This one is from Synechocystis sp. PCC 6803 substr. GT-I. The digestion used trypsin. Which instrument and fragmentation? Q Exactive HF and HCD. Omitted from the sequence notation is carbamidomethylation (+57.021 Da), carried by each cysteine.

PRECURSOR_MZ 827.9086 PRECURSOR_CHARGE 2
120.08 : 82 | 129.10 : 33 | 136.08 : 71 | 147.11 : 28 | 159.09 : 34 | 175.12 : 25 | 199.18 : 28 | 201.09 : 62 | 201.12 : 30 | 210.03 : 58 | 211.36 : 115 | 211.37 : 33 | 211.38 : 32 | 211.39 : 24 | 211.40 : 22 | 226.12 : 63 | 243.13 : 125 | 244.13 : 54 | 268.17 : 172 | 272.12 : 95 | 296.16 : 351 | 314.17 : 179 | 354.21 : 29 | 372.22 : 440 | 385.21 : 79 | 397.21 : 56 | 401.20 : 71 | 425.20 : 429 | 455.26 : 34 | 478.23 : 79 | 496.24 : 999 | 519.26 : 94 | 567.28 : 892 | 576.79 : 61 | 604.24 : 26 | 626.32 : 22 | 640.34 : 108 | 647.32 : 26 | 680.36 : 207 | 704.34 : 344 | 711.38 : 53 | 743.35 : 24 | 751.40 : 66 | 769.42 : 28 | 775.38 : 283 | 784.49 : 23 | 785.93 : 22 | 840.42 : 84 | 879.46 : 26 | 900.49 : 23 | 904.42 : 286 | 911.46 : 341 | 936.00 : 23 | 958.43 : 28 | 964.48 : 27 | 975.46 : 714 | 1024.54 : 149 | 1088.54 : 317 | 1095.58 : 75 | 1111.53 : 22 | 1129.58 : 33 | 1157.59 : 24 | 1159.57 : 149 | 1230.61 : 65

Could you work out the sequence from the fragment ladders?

The uncharged mass of the precursor at m/z 827.9086 (2+) is 1653.803 Da.

y series, read from the C-terminus, beginning at water plus a proton (19.018):
y1 147.11: +128.09 = K
y3 372.22: +225.11 = a gap, perhaps P + Q
y4 519.26: +147.04 = M(+15.99)
y5 647.32: +128.06 = Q
y6 704.34: +57.02 = G
y7 775.38: +71.04 = A
y8 904.42: +129.04 = E
y9 975.46: +71.04 = A
y10 1088.54: +113.08 = L/I
y11 1159.57: +71.03 = A
y12 1230.61: +71.04 = A
Between the last y ion and the whole peptide (MH+): 424.20 = an unresolved gap

Start at 1.007 (a proton) and follow the b series from the N-terminus:
b 296.16: +295.15 = an unresolved gap
b 425.20: +129.04 = E
b 496.24: +71.04 = A
b 567.28: +71.04 = A
b 680.36: +113.08 = L/I
b 751.40: +71.04 = A

Result: [gap 295.15]EAALAEAGQM(+15.99)[gap 225.11]K, incomplete where a mass is shown. Each L may be isoleucine.

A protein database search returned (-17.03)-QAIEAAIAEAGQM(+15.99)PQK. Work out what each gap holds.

(-17.03)-QAI accounts for the 295.15 gap (calc. 295.153).
PQ accounts for the 225.11 gap (calc. 225.111).
Its calculated mass is 1653.803 Da, and the precursor gives 1653.803.

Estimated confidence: near certain
Interpreted peaks:
- y1 +K, 147.11
- y3 +PQ, 372.22
- y4 +M(+15.99), 519.26
- y5 +Q, 647.32
- y6 +G, 704.34
- y7 +A, 775.38
- y8 +E, 904.42
- y9 +A, 975.46
- y10 +I, 1088.54
- y11 +A, 1159.57
- y12 +A, 1230.61
- b3 +(-17.03)-QAI, 296.16
- b4 +E, 425.20
- b5 +A, 496.24
- b6 +A, 567.28
- b7 +I, 680.36
- b8 +A, 751.40
- y1-H2O, 129.10
- y3-H2O, 354.21
- y4-CH4SO, 455.26
- y6-CH4SO, 640.34
- y7-CH4SO, 711.38
- y8-CH4SO, 840.42
- y9-CH4SO, 911.46
- y9-NH3, 958.43
- y10-CH4SO, 1024.54
- y11-CH4SO, 1095.58
- b5-H2O, 478.23
- a3, 268.17
- a4, 397.21
- int EA, 201.09
- int PQ, 226.12
- int IE, 243.13
- int EAA, 272.12
- int AIE, 314.17
- int AIEA, 385.21